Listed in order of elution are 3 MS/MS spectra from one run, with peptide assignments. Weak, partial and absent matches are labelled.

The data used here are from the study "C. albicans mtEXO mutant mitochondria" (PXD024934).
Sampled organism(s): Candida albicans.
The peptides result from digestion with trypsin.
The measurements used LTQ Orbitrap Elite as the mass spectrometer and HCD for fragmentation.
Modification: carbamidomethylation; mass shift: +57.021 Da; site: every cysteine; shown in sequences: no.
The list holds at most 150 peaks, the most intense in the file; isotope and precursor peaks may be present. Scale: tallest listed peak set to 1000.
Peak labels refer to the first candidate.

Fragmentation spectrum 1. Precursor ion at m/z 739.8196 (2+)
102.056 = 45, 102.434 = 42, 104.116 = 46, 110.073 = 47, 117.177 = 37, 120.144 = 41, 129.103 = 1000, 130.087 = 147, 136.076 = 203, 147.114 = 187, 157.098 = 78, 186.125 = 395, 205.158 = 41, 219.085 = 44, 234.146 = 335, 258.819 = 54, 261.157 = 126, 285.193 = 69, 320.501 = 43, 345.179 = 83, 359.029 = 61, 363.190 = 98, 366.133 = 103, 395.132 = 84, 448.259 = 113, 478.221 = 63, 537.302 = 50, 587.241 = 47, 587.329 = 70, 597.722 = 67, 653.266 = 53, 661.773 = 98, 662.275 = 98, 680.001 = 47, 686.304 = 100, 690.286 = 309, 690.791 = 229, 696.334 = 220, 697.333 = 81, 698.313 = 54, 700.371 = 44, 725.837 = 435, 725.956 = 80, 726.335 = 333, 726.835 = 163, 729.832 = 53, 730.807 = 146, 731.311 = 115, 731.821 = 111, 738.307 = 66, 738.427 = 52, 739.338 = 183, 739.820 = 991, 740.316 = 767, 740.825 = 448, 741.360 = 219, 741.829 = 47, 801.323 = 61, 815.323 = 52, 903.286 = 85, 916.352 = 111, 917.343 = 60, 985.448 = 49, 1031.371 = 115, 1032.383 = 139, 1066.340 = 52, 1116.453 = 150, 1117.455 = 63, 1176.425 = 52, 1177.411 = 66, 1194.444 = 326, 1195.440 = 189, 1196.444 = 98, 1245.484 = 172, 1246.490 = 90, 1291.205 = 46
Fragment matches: 147.114 y1+ +K, 234.146 y2+ +S, 363.190 y3+ +E, 478.221 y4+ +D, 801.323 y7+ +D[+21.9819]VS, 916.352 y8+ +D, 1031.371 y9+ +D, 1194.444 y10+ +Y, 597.722 y10++, 661.773 y11++ +K, 690.286 y12++ +G, 157.098 b2+ +VG, 285.193 b3+ +K, 448.259 b4+ +Y, 815.323 b7+ +DDD[+21.9819], 1116.453 b10+ +VSD, 1245.484 b11+ +E, 130.087 y1-NH3+, 345.179 y3-H2O+, 1176.425 y10-H2O+, 1177.411 y10-NH3+, 653.266 y11-NH3++, 129.103 a2+, 730.807 precursor-H2O++, 739.820 precursor++, 186.125 internal GK, 102.056 imm(E), 136.076 imm(Y), 662.275 y11++ iso1, 690.791 y12++ iso1, 731.311 precursor-H2O++ iso1, 740.316 precursor++ iso1, 1032.383 y9+ iso1, 1117.455 b10+ iso1, 1195.440 y10+ iso1, 1196.444 y10+ iso2, 1246.490 b11+ iso1
Match: VGKYDDDVSDESK with a sodium ion in place of a proton (+21.982 Da) (unlocalised), fairly confident

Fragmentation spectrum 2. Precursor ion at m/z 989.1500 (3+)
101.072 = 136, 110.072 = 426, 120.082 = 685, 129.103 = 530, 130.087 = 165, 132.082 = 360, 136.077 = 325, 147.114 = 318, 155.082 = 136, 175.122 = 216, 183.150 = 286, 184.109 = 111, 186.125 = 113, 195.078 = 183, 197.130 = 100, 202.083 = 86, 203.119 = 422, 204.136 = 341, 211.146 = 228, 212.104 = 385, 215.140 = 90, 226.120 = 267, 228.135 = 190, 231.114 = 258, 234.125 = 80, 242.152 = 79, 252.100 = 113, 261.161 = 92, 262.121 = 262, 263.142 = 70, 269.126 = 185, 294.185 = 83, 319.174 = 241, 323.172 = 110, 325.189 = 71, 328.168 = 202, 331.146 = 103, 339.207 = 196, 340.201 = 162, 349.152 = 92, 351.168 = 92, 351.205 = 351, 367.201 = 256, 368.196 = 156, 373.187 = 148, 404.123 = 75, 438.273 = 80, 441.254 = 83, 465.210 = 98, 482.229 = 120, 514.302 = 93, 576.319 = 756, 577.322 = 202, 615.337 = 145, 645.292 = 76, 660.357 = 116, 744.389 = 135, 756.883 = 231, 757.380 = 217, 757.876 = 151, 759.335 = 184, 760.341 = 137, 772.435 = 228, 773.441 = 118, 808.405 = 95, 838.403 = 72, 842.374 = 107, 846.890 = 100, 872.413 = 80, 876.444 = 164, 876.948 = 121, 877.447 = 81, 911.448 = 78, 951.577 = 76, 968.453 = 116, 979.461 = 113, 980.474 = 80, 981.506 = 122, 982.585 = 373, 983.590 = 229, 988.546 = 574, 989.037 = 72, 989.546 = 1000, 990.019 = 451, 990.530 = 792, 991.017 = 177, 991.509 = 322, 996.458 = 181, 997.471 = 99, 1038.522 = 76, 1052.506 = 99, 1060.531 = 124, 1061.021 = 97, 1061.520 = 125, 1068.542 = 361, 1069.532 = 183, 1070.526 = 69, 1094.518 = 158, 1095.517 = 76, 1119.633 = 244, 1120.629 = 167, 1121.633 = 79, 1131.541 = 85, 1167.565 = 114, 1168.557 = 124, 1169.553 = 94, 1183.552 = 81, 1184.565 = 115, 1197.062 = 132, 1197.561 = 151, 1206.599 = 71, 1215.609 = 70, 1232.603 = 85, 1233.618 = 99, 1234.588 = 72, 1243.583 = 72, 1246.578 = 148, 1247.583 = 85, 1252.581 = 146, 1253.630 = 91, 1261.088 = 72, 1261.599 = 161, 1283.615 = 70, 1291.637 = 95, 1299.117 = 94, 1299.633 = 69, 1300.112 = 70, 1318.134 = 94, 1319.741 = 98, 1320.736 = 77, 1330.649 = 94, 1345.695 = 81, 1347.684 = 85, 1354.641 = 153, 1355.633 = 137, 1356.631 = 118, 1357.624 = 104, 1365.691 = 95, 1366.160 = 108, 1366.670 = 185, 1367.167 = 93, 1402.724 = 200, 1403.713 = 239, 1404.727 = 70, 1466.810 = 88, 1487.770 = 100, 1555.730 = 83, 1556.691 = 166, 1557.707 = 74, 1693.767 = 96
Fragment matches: 147.114 y1+ +K, 204.136 y2+ +G, 367.201 y3+ +Y, 645.292 y5+ +YD, 759.335 y6+ +N, 872.413 y7+ +I, 1068.542 y9+ +PV, 1183.552 y10+ +D, 1060.531 y19++, 1168.557 y21++ +DT, 1299.117 y23++ +NF, 212.104 b2+ +NP, 269.126 b3+ +G, 368.196 b4+ +V, 1330.649 b12+, 129.103 y1-H2O+, 130.087 y1-NH3+, 186.125 y2-H2O+, 1365.691 y12-H2O+, 195.078 b2-NH3+, 252.100 b3-NH3+, 351.168 b4-NH3+, 465.210 b5-NH3+, 1184.565 b11-H2O+, 184.109 a2+, 340.201 a4+, 101.072 imm(Q), 110.072 imm(H), 120.082 imm(F), 136.077 imm(Y), 760.341 y6+ iso1
Match: NPGVNFDTPIFQGHGTVDPVINYDYGK at M+1, confident
Stretches of unproven order: N1-P2, N5-F6, D7-T8, P9-Q12, G13-V17, P19-V20, Y23-D24

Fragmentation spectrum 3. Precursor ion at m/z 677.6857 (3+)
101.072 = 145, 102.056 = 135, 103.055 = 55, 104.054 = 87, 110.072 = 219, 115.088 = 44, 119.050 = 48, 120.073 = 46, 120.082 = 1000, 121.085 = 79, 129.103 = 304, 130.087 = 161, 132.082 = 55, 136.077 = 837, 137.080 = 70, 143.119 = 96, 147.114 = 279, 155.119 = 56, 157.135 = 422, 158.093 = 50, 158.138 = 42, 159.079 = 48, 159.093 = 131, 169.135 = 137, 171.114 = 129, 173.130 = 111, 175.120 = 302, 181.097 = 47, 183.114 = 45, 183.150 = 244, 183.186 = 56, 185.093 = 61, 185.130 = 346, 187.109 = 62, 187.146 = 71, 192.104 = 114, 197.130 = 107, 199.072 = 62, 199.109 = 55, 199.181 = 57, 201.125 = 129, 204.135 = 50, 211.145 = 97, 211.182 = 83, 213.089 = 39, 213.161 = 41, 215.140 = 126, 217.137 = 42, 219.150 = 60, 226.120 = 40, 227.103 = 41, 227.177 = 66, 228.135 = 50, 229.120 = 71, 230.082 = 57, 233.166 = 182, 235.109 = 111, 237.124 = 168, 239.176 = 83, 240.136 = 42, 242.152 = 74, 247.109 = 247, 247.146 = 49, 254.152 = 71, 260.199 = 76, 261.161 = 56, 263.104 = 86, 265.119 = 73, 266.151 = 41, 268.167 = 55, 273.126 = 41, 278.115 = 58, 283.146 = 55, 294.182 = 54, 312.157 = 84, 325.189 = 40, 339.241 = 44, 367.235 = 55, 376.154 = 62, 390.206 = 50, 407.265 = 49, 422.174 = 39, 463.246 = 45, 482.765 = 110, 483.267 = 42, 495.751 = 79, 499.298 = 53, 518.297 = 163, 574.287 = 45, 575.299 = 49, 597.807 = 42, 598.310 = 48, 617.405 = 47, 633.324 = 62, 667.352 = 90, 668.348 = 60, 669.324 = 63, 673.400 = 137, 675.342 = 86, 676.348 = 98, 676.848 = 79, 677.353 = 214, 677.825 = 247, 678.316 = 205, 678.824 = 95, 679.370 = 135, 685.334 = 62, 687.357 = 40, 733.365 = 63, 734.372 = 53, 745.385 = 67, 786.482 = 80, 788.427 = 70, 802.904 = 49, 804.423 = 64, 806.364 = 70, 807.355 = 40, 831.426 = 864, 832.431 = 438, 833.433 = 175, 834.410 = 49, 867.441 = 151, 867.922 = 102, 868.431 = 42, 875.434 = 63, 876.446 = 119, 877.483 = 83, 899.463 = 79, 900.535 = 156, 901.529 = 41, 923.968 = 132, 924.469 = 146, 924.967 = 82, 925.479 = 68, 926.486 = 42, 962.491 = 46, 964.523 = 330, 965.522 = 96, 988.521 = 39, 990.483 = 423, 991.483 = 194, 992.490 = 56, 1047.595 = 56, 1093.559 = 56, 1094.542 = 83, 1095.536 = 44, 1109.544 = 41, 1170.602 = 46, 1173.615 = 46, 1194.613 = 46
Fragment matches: 175.120 y1+ +R, 518.297 y4+ +LTE, 633.324 y5+ +D, 831.426 y7+ +PT, 802.904 y14++, 923.968 y16++ +LE, 185.130 b2+ +AL, 876.446 b8+, 158.093 y1-NH3+, 157.135 a2+, 325.189 internal NPI, 101.072 imm(Q), 102.056 imm(E), 158.138 a2+ iso1, 832.431 y7+ iso1, 833.433 y7+ iso2, 924.469 y16++ iso1, 924.967 y16++ iso2
Match: ALLEDLAQNPIPTDLTER + a sodium ion in place of a proton (+21.982 Da) (site open), tentative